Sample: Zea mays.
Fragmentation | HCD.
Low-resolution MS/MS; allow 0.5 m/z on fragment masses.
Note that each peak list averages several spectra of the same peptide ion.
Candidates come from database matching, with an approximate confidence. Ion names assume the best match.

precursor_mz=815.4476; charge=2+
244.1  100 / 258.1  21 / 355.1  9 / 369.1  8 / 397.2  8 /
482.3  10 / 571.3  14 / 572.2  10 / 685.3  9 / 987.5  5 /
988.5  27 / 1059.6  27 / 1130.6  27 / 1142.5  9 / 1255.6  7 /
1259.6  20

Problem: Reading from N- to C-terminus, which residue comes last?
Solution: Lysine, K.

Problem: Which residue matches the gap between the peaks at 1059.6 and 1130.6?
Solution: Between the peaks lies a gap of 71.0, matching alanine (A), for which the residue mass is 71.0.

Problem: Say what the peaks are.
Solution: {"y(2)": 244.1, "b(2)": 258.1, "b(4)-H2O": 482.3, "y(5) or b(5)": 571.3, "y(9)": 988.5, "y(10)": 1059.6, "y(11)": 1130.6, "b(11)-H2O": 1142.5, "b(12)-H2O": 1255.6, "y(12)": 1259.6}

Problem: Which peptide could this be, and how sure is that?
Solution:
1. EKLEAAGC[Carbamidomethyl]SLTLLPK (confidence 99%)